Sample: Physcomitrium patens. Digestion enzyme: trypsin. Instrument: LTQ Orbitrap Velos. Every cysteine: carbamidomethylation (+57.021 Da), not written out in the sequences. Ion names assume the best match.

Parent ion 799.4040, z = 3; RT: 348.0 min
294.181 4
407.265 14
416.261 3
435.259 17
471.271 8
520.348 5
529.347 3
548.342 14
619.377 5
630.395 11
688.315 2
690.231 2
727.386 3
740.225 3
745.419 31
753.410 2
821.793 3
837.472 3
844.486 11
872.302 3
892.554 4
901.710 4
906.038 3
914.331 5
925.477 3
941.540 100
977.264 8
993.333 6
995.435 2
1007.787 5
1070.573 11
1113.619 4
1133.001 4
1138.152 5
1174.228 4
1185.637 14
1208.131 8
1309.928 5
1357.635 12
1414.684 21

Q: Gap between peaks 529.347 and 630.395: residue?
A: It works out to 101.048, which fits threonine (T) (residue mass 101.048).

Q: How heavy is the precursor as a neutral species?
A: From (m/z − 1.00728) × 3 we get 2395.190 Da.

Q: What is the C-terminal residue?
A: Arginine, R.

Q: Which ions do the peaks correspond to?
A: y3 at 416.261, y4 at 529.347, y5 at 630.395, y6 at 745.419, y7 at 844.486, y8 at 941.540, y8^2+ at 471.271, y9 at 1070.573, y12 at 1357.635, y13 at 1414.684, b4 at 435.259, b5 at 548.342, b6 at 619.377, a3 at 294.181, a4 at 407.265, a5 at 520.348

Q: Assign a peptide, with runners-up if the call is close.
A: [Gln->pyro-Glu]-QPLLIAESFGGDDEPVDTLLQR, confident, 99%

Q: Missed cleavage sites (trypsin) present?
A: Count: 0.

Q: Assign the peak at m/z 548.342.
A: The annotation at m/z 548.342 is b5, which stands for the first 5 residues (QPLLI), charge 1+.

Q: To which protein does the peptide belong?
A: Flavodoxin-like domain-containing protein (LOC112284006, A9RQ00), residues 418 to 439.

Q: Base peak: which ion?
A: mz=941.540; ion=y8; description=the last 8 residues (PVDTLLQR), charge 1+